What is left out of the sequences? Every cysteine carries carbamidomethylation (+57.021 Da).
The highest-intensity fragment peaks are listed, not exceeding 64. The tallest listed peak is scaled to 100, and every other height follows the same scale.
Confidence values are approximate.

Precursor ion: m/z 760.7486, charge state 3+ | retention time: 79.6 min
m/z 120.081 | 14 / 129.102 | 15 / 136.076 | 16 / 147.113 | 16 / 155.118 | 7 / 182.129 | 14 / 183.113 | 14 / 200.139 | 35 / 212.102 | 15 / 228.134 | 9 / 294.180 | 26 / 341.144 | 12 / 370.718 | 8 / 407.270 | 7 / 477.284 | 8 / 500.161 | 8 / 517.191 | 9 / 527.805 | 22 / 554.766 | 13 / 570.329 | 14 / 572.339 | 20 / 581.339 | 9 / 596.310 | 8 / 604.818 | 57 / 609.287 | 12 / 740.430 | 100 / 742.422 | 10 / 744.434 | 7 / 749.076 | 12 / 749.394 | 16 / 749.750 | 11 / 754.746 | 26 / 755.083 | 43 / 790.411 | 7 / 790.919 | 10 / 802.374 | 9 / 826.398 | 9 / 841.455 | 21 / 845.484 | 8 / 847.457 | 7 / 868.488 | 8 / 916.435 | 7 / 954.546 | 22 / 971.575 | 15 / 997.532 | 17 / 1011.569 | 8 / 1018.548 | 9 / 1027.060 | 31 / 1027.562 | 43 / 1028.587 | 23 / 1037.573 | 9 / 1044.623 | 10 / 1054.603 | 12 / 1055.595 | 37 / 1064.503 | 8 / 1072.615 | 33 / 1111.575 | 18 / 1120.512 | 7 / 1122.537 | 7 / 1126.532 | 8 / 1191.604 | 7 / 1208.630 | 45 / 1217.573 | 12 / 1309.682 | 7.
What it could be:
  QVTLRPYLTPNEQGLYIFK: firm, 99%
Calculated monoisotopic mass: 2279.2314 Da; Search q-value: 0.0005; Residues the ladder does not order: Q1-V2, T3-L8, G14-L15
Annotation:
147.113 → y_1
294.180 → y_2
407.270 → y_3
570.329 → y_4
740.430 → y_6
370.718 → y_6^2
868.488 → y_7
997.532 → y_8
1111.575 → y_9
1208.630 → y_10
604.818 → y_10^2
1309.682 → y_11
1027.060 → y_17^2
228.134 → b_2
971.575 → b_8
1072.615 → b_9
129.102 → y_1-18
1191.604 → y_10-17
596.310 → y_10-17^2
1018.548 → y_17-17^2
581.339 → b_5-17
841.455 → b_7-17
954.546 → b_8-17
477.284 → b_8-18^2
1054.603 → b_9-18
1055.595 → b_9-17
527.805 → b_9-18^2
790.411 → b_14-18^2
847.457 → b_15-17^2
200.139 → a_2
1044.623 → a_9
754.746 → prec-18^3
755.083 → prec-17^3
212.102 → internal PN
341.144 → internal PNE
120.081 → F immonium
136.076 → Y immonium
790.919 → b_14-18^2+i
1027.562 → y_17^2+i

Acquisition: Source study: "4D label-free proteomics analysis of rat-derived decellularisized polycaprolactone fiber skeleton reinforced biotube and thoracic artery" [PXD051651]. This sample is of Rattus norvegicus origin. Sample conditions: material: decellularized polycaprolactone fiber reinforced biotube. The digest was prepared with trypsin. The mass spectrometer used was Orbitrap Fusion, with HCD as the fragmentation method.